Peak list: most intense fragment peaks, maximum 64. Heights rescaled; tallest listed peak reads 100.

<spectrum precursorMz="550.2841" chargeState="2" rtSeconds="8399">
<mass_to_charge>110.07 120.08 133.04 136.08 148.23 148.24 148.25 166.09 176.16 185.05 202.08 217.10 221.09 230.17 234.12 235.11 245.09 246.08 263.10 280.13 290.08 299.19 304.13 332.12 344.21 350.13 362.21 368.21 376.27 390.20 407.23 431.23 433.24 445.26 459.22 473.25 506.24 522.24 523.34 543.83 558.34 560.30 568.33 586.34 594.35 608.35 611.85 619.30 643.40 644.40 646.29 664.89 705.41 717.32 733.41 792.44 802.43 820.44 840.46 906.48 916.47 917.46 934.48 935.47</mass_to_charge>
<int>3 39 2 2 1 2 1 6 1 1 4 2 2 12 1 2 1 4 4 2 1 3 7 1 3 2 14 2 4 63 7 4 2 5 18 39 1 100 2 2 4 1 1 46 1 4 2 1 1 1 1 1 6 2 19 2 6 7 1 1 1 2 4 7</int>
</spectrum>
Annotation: 166.09: y1, 280.13: y2, 344.21: b1, 473.25: b2, 586.34: b3, 733.41: b4, 820.44: b5, 934.48: b6, 263.10: y2-NH3, 350.13: y3-NH3, 568.33: b3-H2O, 802.43: b5-H2O, 916.47: b6-H2O, 917.46: b6-NH3, 445.26: a2, 558.34: a3, 705.41: a4, 792.44: a5, 906.48: a6, 390.20: internal-ELF, 120.08: imm. F, 230.17: tag ion
Peptide: [TMT6plex]-NELFSNF
Assignment confidence: firm, 99%
Lower-ranked matches: none in contention
Calculated mass: 1098.5549 Da; Precursor mass error: -1.1 ppm; Intensity explained: 56%; Bonds covered: 6 of 6; Taxon: Felis catus; Observed mass: 1098.554 Da; Residues the ladder does not order: none

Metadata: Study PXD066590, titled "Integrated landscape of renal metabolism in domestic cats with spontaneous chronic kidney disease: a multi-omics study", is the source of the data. Organism of origin: Felis catus. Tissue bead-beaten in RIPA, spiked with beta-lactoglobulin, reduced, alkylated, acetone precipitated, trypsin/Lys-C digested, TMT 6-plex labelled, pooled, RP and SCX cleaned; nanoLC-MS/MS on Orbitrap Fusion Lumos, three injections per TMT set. Recorded for this sample: material: kidney cortex. Protease for the digest: trypsin. Spectrometer: Orbitrap Fusion Lumos.